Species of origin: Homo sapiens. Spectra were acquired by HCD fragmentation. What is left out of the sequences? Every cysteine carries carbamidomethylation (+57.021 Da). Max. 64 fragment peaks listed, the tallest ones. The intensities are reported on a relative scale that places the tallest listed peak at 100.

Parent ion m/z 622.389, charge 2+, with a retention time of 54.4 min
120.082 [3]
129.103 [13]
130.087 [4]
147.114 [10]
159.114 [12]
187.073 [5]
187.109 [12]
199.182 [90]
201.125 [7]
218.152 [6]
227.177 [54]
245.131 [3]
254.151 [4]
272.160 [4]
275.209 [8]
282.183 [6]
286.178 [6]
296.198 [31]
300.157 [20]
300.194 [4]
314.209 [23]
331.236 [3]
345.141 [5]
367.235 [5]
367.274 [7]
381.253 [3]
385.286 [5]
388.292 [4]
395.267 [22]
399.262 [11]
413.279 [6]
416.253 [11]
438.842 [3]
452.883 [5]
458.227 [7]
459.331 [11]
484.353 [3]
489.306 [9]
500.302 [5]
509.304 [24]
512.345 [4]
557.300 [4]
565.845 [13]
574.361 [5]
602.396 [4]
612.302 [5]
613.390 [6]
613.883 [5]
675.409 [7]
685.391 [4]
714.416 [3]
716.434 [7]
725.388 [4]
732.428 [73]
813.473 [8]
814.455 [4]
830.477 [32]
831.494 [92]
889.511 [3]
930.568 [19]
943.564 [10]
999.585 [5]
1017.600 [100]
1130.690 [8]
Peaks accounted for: 147.114 = y1 | 275.209 = y2 | 388.292 = y3 | 459.331 = y4 | 574.361 = y5 | 675.409 = y6 | 732.428 = y7 | 831.494 = y8 | 416.253 = y8^2+ | 930.568 = y9 | 1017.600 = y10 | 509.304 = y10^2+ | 1130.690 = y11 | 565.845 = y11^2+ | 227.177 = b2 | 314.209 = b3 | 413.279 = b4 | 512.345 = b5 | 129.103 = y1-18 | 130.087 = y1-17 | 714.416 = y7-18 | 999.585 = y10-18 | 500.302 = y10-18^2+ | 296.198 = b3-18 | 395.267 = b4-18 | 199.182 = a2 | 484.353 = a5 | 159.114 = internal-SV-28 | 187.073 = internal-DA | 187.109 = internal-SV | 201.125 = internal-LS | 282.183 = internal-LSV-18 | 286.178 = internal-SVV | 300.157 = internal-DAL | 300.194 = internal-LSV | 345.141 = internal-GTDA | 399.262 = internal-LSVV
Candidates, best first: {"ILSVVGTDALKK": 0.99}
Theoretical neutral mass: 1242.7547 Da
Explained intensity: 82%
Backbone bonds with an ion: 11 of 11
Protein: U4/U6 small nuclear ribonucleoprotein Prp4 (PRPF4, O43172)
Residues: 136-147
Protein's organism: Homo sapiens